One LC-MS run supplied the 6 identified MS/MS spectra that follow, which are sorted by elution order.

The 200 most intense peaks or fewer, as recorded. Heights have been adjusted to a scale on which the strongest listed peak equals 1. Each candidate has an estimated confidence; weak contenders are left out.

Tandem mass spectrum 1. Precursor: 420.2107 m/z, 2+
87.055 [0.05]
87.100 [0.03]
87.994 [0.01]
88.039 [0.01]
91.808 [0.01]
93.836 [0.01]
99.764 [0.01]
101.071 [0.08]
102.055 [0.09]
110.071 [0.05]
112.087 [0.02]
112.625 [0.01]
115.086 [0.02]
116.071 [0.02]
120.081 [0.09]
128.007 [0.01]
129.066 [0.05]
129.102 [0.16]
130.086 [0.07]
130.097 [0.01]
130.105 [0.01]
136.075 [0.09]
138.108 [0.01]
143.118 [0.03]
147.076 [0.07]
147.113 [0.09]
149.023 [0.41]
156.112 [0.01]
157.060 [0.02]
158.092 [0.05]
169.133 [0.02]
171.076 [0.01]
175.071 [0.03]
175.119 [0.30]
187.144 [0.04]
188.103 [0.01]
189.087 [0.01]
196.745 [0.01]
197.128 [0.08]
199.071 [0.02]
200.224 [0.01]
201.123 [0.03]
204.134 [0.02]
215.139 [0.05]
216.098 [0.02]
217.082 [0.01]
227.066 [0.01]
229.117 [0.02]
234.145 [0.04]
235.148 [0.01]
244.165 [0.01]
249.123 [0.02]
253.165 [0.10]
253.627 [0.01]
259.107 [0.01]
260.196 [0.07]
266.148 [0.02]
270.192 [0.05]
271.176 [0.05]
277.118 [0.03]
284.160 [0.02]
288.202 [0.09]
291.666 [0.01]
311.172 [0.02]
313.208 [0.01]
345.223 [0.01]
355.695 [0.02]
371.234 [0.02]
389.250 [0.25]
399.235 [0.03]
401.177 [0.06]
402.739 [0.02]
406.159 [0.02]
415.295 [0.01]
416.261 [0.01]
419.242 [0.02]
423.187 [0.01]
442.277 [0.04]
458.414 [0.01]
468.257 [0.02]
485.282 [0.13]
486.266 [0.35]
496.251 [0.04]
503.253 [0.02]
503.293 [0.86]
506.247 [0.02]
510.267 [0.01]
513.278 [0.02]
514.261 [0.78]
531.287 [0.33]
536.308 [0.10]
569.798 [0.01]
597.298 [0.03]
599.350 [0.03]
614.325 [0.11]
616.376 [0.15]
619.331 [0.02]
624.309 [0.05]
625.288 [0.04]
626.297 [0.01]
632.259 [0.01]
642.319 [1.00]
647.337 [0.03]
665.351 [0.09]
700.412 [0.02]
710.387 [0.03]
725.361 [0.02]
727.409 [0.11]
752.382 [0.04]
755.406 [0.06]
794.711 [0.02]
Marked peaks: 129.102 -> y(1)-H2O, 536.308 -> y(4), 120.081 -> F immonium, 665.351 -> y(5), 102.055 -> E immonium, 147.113 -> y(1), 147.076 -> a(2), 260.196 -> y(2), 130.086 -> y(1)-NH3, 752.382 -> y(6), 647.337 -> y(5)-H2O, 175.071 -> b(2), 157.060 -> b(2)-H2O, 130.105 -> y(1)-H2O isotope
Top hit: SSEFEIK [fairly high]
Calculated monoisotopic mass: 838.4072 Da; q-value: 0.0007; Order not shown by the fragments: F4-E5
Apparently also in the isolation window: LREDQLNTLR/3 at m/z 419.90, with 175.119 -> y(1), 270.192 -> b(2), 288.202 -> y(2), 389.250 -> y(3), 399.235 -> b(3), 503.293 -> y(4), 514.261 -> b(4), 616.376 -> y(5), 642.319 -> b(5), 755.406 -> b(6)

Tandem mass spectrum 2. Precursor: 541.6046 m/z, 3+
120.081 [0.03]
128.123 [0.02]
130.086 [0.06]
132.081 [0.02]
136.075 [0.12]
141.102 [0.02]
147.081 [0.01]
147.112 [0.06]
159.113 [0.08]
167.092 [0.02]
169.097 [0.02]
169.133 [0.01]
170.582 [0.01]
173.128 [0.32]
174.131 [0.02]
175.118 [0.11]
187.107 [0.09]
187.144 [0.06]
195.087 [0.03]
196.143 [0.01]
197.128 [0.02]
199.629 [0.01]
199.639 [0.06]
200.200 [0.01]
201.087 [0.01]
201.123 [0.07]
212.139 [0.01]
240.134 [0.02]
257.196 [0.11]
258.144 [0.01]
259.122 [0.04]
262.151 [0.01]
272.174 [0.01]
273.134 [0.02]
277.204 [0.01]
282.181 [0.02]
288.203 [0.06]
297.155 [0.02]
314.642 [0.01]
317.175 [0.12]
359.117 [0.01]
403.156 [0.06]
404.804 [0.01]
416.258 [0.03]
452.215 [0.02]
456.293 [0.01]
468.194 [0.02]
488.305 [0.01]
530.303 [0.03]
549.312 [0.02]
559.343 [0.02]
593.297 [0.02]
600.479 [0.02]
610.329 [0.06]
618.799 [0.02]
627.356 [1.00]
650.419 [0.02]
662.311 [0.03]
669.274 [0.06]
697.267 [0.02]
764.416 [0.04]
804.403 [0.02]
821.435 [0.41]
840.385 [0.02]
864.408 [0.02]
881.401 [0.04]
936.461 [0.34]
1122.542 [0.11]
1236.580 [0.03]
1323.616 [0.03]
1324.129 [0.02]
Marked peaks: 627.356 -> y(5), 821.435 -> y(7), 936.461 -> y(8), 173.128 -> SI-CO internal, 175.118 -> y(1), 1122.542 -> y(9), 187.107 -> b(2), 159.113 -> a(2), 201.123 -> SI internal, 288.203 -> y(2), 610.329 -> y(5)-NH3, 764.416 -> y(6), 1323.616 -> y(11), 662.311 -> y(11) 2+, 195.087 -> GH internal, 416.258 -> y(3), 1236.580 -> y(10), 530.303 -> y(4), 169.097 -> b(2)-H2O, 804.403 -> y(7)-NH3, 174.131 -> SI-CO internal isotope, 167.092 -> GH-CO internal, 618.799 -> y(10) 2+, 282.181 -> b(3)-H2O
Top hit: VSISNWDGHPNQLR [high]
Calculated monoisotopic mass: 1621.7961 Da; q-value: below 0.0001; Species: Schistosoma mansoni; Order not shown by the fragments: V1-S2

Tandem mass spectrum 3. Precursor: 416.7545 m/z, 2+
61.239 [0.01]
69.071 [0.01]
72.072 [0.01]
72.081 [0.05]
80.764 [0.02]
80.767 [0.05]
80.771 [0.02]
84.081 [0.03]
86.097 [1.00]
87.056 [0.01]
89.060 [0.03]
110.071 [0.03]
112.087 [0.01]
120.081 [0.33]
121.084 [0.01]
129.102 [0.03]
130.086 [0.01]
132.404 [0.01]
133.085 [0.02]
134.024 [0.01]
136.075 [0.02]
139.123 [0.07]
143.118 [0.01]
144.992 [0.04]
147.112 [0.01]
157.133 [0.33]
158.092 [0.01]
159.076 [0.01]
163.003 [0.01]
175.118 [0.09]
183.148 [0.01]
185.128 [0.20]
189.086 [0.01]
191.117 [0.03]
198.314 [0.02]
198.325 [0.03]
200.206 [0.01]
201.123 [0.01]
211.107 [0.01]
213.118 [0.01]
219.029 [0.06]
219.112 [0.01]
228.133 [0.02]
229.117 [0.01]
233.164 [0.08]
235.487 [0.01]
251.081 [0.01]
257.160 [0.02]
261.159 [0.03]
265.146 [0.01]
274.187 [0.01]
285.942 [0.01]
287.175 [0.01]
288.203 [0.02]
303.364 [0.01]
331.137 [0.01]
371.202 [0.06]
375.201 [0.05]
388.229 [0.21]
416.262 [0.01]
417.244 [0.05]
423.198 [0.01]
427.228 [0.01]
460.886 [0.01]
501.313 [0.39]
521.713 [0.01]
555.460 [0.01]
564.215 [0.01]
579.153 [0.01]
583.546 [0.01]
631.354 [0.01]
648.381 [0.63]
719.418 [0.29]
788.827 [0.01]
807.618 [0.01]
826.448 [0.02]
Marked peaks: 86.097 -> L/I immonium, 648.381 -> y(5), 501.313 -> y(4), 157.133 -> a(2), 120.081 -> F immonium, 719.418 -> y(6), 388.229 -> y(3), 185.128 -> b(2), 175.118 -> y(1), 233.164 -> FL-CO internal, 371.202 -> y(3)-NH3, 72.081 -> V immonium, 375.201 -> FLN internal, 261.159 -> FL internal, 191.117 -> AF-CO internal, 228.133 -> LN internal, 257.160 -> y(2)-NH3, 631.354 -> y(5)-NH3, 87.056 -> N immonium, 274.187 -> y(2), 158.092 -> y(1)-NH3, 219.112 -> AF internal, 112.087 -> R-NH3 immonium, 121.084 -> F immonium isotope
Top hit: LAFLNVR [high]
Calculated monoisotopic mass: 831.4967 Da; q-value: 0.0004; Order not shown by the fragments: none

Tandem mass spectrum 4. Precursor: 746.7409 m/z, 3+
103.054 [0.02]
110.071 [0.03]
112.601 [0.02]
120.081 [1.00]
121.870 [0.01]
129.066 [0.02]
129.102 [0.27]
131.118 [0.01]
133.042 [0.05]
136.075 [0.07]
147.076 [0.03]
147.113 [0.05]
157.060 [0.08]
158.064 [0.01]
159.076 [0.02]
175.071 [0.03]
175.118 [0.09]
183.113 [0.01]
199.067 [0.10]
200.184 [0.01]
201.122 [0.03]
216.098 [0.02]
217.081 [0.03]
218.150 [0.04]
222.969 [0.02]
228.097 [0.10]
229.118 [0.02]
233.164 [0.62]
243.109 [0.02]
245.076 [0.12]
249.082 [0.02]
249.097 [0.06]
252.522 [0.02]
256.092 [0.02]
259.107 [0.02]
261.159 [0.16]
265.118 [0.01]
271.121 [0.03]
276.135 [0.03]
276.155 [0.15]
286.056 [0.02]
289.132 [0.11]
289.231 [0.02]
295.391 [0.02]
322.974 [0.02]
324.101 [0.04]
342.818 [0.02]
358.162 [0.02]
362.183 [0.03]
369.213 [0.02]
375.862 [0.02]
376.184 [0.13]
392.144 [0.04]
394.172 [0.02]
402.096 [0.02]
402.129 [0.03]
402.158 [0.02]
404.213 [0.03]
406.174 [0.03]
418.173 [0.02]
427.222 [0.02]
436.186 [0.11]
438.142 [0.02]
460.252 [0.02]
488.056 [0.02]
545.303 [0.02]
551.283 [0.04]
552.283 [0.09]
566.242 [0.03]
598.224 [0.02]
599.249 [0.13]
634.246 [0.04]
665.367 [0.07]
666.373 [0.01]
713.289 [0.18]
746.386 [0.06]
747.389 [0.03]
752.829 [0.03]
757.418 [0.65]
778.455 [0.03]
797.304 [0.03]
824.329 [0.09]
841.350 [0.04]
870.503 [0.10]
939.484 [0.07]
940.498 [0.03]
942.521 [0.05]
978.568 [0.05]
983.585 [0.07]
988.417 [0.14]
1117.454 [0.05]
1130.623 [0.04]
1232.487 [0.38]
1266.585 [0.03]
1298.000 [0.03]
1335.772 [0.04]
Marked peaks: 757.418 -> y(7), 870.503 -> y(8), 175.118 -> y(1), 983.585 -> y(9), 939.484 -> b(9), 460.252 -> y(4)
Top hit: AANQKPETVTSQLLPSLAVDR [fairly high]
Calculated monoisotopic mass: 2237.2016 Da; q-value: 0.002; Species: Schistosoma mansoni; Order not shown by the fragments: A1-V9, T10-Q12, P15-L17, A18-D20
Apparently also in the isolation window: FLDEFQNYC[Carbamidomethyl]KE/2 at m/z 746.82, with 261.159 -> b(2), 276.155 -> y(2), 376.184 -> b(3), 436.186 -> y(3), 599.249 -> y(4), 713.289 -> y(5), 841.350 -> y(6), 988.417 -> y(7), 1117.454 -> y(8), 1232.487 -> y(9)

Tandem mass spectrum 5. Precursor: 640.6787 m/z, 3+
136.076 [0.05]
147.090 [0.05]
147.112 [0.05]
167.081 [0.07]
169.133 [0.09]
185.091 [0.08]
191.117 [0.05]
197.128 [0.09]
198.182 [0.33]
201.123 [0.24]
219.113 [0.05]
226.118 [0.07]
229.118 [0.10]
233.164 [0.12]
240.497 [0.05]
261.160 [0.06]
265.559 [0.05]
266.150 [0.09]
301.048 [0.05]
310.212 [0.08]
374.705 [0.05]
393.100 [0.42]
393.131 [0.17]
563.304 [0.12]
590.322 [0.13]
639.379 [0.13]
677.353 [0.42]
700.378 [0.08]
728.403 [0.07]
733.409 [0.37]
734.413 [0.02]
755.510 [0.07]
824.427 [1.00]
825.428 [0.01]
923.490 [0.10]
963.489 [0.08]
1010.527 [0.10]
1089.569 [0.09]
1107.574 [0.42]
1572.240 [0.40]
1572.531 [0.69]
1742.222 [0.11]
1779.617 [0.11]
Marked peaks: 824.427 -> y(7), 1107.574 -> y(10), 677.353 -> y(6), 590.322 -> y(5), 233.164 -> a(2), 1010.527 -> y(9), 923.490 -> y(8), 1089.569 -> y(10)-H2O, 310.212 -> PVL internal, 700.378 -> b(6), 261.160 -> b(2), 825.428 -> y(7) isotope
Top hit: IFDQPVLPSVFSTNSLR [high]
Calculated monoisotopic mass: 1919.0153 Da; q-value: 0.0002; Order not shown by the fragments: I1-F2, D3-V6, T13-R17

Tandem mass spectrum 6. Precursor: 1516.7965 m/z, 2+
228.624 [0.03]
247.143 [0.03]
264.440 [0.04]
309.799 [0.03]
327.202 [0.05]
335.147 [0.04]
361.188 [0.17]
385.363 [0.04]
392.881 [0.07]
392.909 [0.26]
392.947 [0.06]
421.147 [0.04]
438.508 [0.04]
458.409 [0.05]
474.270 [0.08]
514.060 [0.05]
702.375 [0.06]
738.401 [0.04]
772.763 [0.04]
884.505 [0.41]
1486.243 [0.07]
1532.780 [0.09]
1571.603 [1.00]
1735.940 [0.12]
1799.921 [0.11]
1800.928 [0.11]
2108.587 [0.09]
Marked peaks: 884.505 -> y(8), 361.188 -> b(3), 1735.940 -> y(17)-CH4SO, 1799.921 -> y(17), 1800.928 -> y(17) isotope, 1532.780 -> y(14), 474.270 -> b(4), 702.375 -> b(6), 327.202 -> VNI internal, 247.143 -> b(2)
Top hit: FVNIVEPVYATPAVGLTM[Oxidation]ETPPLTDITK [fairly high]
Calculated monoisotopic mass: 3031.5828 Da; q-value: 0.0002; Species: Schistosoma mansoni; Order not shown by the fragments: F1-V2, V5-E6, P7-T11, P12-V14, G15-T20, P21-K28

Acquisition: Sampled organism(s): Schistosoma mansoni. The sample: material: esophageal fragment of adult worm; time: adult, 45 days after mouse infection. The proteins had been digested by trypsin. Instrument of acquisition: Q Exactive HF.